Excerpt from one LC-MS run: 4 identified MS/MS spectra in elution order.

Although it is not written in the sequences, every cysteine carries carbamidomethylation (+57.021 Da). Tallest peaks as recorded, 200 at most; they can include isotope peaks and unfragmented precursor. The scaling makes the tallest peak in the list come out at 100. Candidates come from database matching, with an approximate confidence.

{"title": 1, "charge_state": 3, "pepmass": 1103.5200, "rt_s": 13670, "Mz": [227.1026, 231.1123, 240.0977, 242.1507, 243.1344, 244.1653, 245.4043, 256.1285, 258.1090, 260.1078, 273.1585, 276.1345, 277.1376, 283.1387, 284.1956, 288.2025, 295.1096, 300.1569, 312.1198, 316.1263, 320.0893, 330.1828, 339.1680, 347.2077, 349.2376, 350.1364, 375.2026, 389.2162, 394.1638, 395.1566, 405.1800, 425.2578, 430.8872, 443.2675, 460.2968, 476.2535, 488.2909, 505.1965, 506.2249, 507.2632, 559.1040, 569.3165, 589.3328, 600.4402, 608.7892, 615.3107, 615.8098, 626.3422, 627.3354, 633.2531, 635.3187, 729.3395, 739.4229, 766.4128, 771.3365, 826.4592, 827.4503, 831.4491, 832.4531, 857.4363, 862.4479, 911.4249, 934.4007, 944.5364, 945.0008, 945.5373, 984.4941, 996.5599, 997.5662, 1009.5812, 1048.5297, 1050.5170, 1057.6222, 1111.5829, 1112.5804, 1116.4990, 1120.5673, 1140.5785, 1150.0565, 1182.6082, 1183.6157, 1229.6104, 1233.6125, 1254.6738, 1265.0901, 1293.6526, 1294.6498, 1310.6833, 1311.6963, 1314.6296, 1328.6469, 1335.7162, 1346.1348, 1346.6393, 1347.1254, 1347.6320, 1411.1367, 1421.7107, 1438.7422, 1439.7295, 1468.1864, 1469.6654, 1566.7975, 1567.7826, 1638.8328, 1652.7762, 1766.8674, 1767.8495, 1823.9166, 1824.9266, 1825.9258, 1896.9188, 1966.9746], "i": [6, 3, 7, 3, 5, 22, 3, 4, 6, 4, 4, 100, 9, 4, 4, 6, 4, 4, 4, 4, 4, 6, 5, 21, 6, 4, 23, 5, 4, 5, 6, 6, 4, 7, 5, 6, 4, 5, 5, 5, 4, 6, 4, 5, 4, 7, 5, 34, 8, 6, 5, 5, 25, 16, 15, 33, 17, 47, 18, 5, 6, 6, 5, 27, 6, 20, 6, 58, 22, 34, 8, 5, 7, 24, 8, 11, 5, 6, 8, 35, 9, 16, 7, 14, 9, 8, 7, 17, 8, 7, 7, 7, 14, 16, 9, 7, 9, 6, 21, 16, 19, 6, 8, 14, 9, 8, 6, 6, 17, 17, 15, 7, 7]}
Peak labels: 288.20: y2; 425.26: y3; 569.32: y5; 626.34: y6; 739.42: y7; 826.46: y8; 996.56: y10; 1111.58: y11; 1182.61: y12; 1310.68: y13; 1438.74: y14; 1567.78: y15; 1638.83: y16; 1767.85: y17; 1896.92: y18; 984.49: y19(2+); 1150.06: y22(2+); 1265.09: y24(2+); 1411.14: y26(2+); 276.13: b3; 375.20: b4; 488.29: b5; 1293.65: y13-NH3; 1421.71: y14-NH3; 347.21: a4; 243.13: internal-LE; 258.11: internal-Q[Deamidated]Q; 284.20: internal-AVL; 394.16: internal-YET; 277.14: b3 13C; 997.57: y10 13C; 1112.58: y11 13C; 1183.62: y12 13C; 1294.65: y13-NH3 13C; 1311.70: y13 13C
Putative IDs:
- GFAVLEYETAEMAEEAQ[Deamidated]QQADGLSLGGSHLR (strong)
Mass error: +2.4 ppm
Backbone bonds with an ion: 21 of 30
Taxon: Homo sapiens

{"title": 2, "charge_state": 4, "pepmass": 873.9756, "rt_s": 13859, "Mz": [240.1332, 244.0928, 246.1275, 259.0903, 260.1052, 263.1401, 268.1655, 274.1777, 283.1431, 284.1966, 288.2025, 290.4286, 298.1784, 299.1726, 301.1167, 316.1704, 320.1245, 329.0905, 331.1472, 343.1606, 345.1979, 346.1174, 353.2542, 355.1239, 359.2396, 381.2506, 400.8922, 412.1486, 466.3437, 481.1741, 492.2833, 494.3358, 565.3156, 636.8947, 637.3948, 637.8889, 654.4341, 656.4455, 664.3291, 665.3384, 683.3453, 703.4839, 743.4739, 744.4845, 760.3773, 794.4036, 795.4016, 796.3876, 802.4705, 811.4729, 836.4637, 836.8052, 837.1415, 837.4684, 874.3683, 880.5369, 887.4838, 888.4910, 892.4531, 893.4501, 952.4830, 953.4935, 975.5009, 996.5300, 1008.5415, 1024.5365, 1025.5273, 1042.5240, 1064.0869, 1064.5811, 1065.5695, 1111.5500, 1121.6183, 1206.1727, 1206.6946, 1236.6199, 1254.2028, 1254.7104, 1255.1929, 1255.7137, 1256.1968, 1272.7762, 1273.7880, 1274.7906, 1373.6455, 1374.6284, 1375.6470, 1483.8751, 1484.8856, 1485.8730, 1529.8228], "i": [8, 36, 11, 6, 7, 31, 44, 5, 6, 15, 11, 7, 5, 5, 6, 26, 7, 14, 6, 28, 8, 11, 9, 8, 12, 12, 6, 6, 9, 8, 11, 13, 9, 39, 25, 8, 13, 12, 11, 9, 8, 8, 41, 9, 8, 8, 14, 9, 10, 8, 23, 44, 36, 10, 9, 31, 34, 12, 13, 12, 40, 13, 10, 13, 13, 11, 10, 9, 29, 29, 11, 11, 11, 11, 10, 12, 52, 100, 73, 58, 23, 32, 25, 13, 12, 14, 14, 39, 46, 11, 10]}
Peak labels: 288.20: y2; 359.24: y3; 656.45: y6; 743.47: y7; 880.54: y8; 1272.78: y12; 636.89: y12(2+); 1483.88: y14; 1064.09: y19(2+); 1254.20: y23(2+); 836.46: y23(3+); 284.20: b3; 268.17: internal-LPG; 301.12: internal-DQG; 343.16: internal-VQD; 346.12: internal-QGC; 381.25: internal-LPGL; 494.34: internal-PGLIL; 637.39: y12(2+) 13C; 836.81: y23(3+) 13C; 837.14: y23(3+) 13C2; 837.47: y23(3+) 13C3; 1064.58: y19(2+) 13C; 1254.71: y23(2+) 13C; 1273.79: y12 13C; 1274.79: y12 13C2; 1484.89: y14 13C
Putative IDs:
- AIVQDQGCLPGLILFMDHPNPPVVHSALLALR selected as M+1 (strong)
Backbone bonds with an ion: 10 of 31
Taxon: Homo sapiens

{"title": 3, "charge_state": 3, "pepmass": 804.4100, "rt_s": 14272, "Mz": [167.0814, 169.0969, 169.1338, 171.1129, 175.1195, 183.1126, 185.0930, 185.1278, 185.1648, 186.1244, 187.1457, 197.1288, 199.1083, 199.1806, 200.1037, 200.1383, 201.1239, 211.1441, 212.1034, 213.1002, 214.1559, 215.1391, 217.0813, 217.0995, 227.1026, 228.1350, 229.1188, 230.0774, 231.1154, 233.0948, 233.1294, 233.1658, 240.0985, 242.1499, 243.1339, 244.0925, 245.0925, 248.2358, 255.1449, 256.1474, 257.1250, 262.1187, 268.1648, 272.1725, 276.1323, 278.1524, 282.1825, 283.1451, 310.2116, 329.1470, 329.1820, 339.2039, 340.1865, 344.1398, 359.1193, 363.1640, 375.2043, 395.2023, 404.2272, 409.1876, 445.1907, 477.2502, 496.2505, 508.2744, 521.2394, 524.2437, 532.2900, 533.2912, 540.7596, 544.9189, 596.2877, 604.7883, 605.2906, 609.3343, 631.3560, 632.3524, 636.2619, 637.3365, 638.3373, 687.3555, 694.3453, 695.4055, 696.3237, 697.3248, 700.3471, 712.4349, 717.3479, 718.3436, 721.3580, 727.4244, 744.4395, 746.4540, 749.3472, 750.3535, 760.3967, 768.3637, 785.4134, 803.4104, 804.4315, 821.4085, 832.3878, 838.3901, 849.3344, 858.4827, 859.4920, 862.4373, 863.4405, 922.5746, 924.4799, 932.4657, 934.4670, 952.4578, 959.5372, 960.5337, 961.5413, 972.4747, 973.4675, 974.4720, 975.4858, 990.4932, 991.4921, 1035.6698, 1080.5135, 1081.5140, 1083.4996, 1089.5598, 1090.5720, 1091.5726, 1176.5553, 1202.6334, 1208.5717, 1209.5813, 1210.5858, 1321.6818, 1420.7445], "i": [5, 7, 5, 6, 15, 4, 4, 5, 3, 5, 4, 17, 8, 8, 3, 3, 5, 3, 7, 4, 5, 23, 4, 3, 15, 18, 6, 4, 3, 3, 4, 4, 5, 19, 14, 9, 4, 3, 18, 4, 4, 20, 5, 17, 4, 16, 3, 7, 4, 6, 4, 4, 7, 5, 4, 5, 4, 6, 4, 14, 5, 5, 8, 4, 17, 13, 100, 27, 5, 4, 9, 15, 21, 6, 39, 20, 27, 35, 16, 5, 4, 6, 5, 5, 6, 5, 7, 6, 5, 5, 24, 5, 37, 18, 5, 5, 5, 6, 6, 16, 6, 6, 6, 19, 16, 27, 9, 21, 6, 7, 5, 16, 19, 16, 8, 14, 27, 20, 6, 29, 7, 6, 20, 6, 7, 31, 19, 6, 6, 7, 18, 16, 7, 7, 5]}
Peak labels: 278.15: y2; 521.24: y4; 636.26: y5; 749.35: y6; 862.44: y7; 990.49: y8; 1089.56: y9; 1202.63: y10; 243.13: b2; 524.24: b5; 637.34: b6; 821.41: b8; 952.46: b9; 1080.51: b10; 540.76: b10(2+); 1208.57: b11; 604.79: b11(2+); 1420.74: b13; 972.47: y8-H2O; 973.47: y8-NH3; 215.14: a2; 496.25: a5; 609.33: a6; 359.12: internal-DNE; 395.20: internal-SGHL; 605.29: b11(2+) 13C; 638.34: b6 13C; 750.35: y6 13C; 863.44: y7 13C; 974.47: y8-NH3 13C; 991.49: y8 13C; 1081.51: b10 13C; 1090.57: y9 13C; 1091.57: y9 13C2; 1209.58: b11 13C; 1210.59: b11 13C2
Putative IDs:
- LESGHLPSMQQLVQILDNEMK selected as M+1 (strong)
Backbone bonds with an ion: 14 of 20
Taxon: Homo sapiens

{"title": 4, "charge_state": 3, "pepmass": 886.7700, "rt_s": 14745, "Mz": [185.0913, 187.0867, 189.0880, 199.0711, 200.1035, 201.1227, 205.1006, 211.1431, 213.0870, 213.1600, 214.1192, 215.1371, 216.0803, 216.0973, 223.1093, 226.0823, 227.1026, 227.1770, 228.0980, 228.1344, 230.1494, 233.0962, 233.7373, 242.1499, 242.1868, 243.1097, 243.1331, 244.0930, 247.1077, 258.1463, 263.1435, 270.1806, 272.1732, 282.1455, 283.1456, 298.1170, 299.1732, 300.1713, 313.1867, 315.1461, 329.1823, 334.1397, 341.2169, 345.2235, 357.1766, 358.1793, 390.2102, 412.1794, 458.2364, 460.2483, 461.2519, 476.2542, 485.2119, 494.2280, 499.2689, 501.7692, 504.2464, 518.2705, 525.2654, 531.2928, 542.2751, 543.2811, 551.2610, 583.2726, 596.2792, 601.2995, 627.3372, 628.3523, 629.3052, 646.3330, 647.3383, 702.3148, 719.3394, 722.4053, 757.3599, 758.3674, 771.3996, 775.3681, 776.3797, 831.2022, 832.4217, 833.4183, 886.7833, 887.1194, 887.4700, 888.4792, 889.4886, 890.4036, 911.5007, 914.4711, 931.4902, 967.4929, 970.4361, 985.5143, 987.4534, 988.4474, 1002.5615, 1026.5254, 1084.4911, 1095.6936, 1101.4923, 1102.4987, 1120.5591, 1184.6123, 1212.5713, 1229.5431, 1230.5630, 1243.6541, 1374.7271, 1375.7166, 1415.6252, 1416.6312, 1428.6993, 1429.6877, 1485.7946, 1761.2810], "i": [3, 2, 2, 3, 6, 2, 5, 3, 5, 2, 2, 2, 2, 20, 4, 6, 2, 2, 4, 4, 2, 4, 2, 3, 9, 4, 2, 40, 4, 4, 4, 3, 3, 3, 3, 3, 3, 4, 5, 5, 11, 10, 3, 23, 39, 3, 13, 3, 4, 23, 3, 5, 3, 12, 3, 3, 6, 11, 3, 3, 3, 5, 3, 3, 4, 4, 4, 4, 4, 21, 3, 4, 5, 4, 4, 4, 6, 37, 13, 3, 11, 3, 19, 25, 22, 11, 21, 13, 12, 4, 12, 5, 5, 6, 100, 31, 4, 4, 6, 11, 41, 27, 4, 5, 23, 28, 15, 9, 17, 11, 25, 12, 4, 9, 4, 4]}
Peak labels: 390.21: y3; 518.27: y4; 646.33: y5; 775.37: y6; 890.40: y7; 987.45: y8; 494.23: y8(2+); 1101.49: y9; 551.26: y9(2+); 1229.54: y10; 1415.63: y11; 244.09: b2; 357.18: b3; 504.25: b4; 719.34: b6; 832.42: b7; 931.49: b8; 1243.65: b11; 629.31: y5-NH3; 757.36: y6-H2O; 970.44: y8-NH3; 226.08: b2-H2O; 702.31: b6-NH3; 914.47: b8-NH3; 985.51: b9-NH3; 216.10: a2; 329.18: a3; 476.25: a4; 185.09: internal-PD-CO; 200.10: internal-AQ; 213.09: internal-PD; 213.16: internal-LV; 215.14: internal-EL-CO; 242.15: internal-QL; 243.11: internal-QN; 243.13: internal-EL; 299.17: internal-VAQ; 300.17: internal-LW; 313.19: internal-AQL; 315.15: internal-WQ; 341.22: internal-QLV; 499.27: internal-AQLW; 542.28: internal-LWQN; 358.18: b3 13C; 647.34: y5 13C; 758.37: y6-H2O 13C; 833.42: b7 13C; 1102.50: y9 13C; 1416.63: y11 13C
Putative IDs:
- NELFSQLVAQLWQNPDEQQSQR (very strong)
Mass error: +1.8 ppm
Backbone bonds with an ion: 15 of 21
Taxon: Homo sapiens

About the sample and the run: Biological source: Homo sapiens. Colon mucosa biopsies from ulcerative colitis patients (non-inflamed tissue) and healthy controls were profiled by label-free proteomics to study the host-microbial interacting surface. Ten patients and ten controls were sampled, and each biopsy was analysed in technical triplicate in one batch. Protein digestion was performed with trypsin. Fragmentation technique: HCD.